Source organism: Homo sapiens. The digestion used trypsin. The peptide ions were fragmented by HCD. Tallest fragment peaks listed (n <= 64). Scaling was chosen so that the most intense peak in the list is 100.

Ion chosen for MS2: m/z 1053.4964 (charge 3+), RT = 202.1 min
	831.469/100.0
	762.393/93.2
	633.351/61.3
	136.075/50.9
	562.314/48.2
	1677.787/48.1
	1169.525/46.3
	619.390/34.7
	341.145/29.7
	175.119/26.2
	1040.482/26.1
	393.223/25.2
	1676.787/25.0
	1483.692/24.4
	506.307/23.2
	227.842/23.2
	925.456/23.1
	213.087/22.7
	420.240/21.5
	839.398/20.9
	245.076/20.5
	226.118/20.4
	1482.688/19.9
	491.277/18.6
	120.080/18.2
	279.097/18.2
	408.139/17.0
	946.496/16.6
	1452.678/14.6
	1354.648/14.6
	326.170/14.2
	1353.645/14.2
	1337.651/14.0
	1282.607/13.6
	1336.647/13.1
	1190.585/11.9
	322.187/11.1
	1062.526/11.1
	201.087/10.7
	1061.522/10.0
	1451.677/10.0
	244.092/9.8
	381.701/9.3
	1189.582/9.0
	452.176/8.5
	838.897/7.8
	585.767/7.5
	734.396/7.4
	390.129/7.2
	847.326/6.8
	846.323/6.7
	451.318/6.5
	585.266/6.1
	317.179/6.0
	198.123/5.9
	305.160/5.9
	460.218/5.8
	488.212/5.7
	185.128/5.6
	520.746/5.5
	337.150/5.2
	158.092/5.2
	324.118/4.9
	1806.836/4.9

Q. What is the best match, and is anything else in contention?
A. (tmtpro)-DAAAEYDELAEPQDFQDDPDIIAFR (very high)

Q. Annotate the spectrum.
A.
immonium F: 120.08
immonium Y: 136.08
y1-17: 158.09
y1: 175.12
int. LA: 185.13
int. PQ-28: 198.12
int. AE: 201.09
int. DP: 213.09
int. PQ: 226.12
int. QD: 244.09
int. DE: 245.08
int. YD: 279.10
y2-17: 305.16
y2: 322.19
int. PDI: 326.17
int. PQD: 341.15
int. EYD-18: 390.13
y3: 393.22
int. EYD: 408.14
b1: 420.24
int. PQDF: 488.21
b2: 491.28
y4: 506.31
b3: 562.31
y5: 619.39
b4: 633.35
a5: 734.40
b5: 762.39
y7: 831.47
y14^2: 838.90
b6: 925.46
y8: 946.50
b7: 1040.48
y9: 1061.52
y9 isotope: 1062.53
b8: 1169.53
y10: 1189.58
y10 isotope: 1190.59
b9: 1282.61
y11: 1336.65
y11 isotope: 1337.65
b10: 1353.65
b10 isotope: 1354.65
y12: 1451.68
y12 isotope: 1452.68
b11: 1482.69
b11 isotope: 1483.69
y14: 1676.79
y14 isotope: 1677.79

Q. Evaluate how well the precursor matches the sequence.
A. Expected m/z 1053.4969; deviation -0.5 ppm.

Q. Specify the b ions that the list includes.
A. b1, b2, b3, b4, b5, b6, b7, b8, b9, b10 and b11.

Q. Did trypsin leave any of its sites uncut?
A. None were missed.

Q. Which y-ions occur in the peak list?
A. y1, y2, y3, y4, y5, y7, y8, y9, y10, y11, y12 and y14.